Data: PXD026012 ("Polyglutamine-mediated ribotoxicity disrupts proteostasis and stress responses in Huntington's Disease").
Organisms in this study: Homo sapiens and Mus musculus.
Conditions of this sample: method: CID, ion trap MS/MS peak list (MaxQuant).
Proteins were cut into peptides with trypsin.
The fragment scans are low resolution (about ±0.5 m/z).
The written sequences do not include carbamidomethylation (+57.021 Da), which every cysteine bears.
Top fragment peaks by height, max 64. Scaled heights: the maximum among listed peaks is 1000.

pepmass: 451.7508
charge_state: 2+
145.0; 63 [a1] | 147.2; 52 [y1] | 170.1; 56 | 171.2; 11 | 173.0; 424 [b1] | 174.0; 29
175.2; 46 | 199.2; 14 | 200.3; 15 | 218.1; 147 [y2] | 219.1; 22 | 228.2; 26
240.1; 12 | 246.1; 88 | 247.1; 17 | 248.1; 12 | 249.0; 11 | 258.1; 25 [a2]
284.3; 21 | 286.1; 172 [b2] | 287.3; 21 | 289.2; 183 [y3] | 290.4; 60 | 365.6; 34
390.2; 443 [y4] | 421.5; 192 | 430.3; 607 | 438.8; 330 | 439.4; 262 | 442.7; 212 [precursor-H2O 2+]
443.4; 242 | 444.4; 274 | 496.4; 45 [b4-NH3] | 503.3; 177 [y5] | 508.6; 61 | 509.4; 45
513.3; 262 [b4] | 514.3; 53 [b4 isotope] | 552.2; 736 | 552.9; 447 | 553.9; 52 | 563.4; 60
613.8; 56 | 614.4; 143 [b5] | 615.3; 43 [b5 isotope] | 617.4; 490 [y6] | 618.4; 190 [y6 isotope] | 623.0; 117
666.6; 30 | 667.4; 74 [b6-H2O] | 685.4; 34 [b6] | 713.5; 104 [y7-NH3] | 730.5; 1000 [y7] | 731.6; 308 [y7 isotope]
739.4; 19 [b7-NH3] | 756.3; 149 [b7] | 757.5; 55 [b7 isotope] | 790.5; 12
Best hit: (+43.01)-ELNITAAK, probability 0.90
Calculated monoisotopic mass: 901.4869 Da; Error: +0.2 ppm; Matched intensity: 55%; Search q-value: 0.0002; Taxon: Homo sapiens; Measured neutral mass: 901.487 Da; Order taken from the database: none